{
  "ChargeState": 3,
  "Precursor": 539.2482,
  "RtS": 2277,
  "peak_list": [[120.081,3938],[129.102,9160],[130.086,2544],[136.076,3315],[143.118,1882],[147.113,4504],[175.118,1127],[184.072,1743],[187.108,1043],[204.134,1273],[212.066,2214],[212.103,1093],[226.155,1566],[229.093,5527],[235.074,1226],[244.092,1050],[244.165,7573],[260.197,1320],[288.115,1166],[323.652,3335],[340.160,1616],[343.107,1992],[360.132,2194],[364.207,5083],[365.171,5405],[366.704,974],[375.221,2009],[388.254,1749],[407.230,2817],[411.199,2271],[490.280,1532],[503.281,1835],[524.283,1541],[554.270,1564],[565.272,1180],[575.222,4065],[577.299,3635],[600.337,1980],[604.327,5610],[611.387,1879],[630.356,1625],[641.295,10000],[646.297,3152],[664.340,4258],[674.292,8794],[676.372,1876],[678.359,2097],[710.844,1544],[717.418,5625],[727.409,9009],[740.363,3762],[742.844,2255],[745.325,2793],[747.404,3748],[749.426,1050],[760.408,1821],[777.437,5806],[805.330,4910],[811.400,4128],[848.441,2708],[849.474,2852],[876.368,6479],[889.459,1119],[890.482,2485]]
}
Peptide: MGDRDVMAVSM[Oxidation]YPK
Match probability: 0.99
PTMs: oxidation on M11
Elemental formula: C67H110N18O22S3
Monoisotopic mass: 1614.7204 Da
Share of listed intensity explained: 44%
Bonds covered: 9 of 13
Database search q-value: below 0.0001
Source protein: M1 family metallopeptidase (V1I91_15930, A0ABU7IX59)
Residues whose order the peaks leave open: G2-D5, S10-M11
Explained peaks: 129.102 [y(1)-H2O], 130.086 [y(1)-NH3], 136.076 [Y immonium], 147.113 [y(1)], 226.155 [y(2)-H2O], 244.165 [y(2)], 288.115 [b(5)^2], 407.230 [y(3)], 575.222 [b(5)], 577.299 [y(5)-CH4SO], 641.295 [y(5)], 646.297 [a(6)], 674.292 [b(6)], 710.844 [y(13)-CH4SO^2], 740.363 [y(6)], 742.844 [y(13)^2], 747.404 [y(7)-CH4SO], 805.330 [b(7)], 811.400 [y(7)], 876.368 [b(8)]
Apparently also in the isolation window: VLAHNELLPNQAIGK, 3+, precursor 539.64. Ions: 204.134 [y(2)], 388.254 [y(4)], 630.356 [y(6)], 664.340 [b(6)], 727.409 [y(7)]

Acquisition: Sample source (organism): Maribacter sp. MAR_2009_72. Sample conditions: strain: MAR_2009_72 (DSM 29384); material: cells; medium: HaHa_100V with 0.3 g/L casamino acids; treatment: galactose; dose: 2 g/L; time: harvest at OD600 0.25. For digestion, trypsin was used. Fragment spectra were generated by HCD and measured on Q Exactive HF.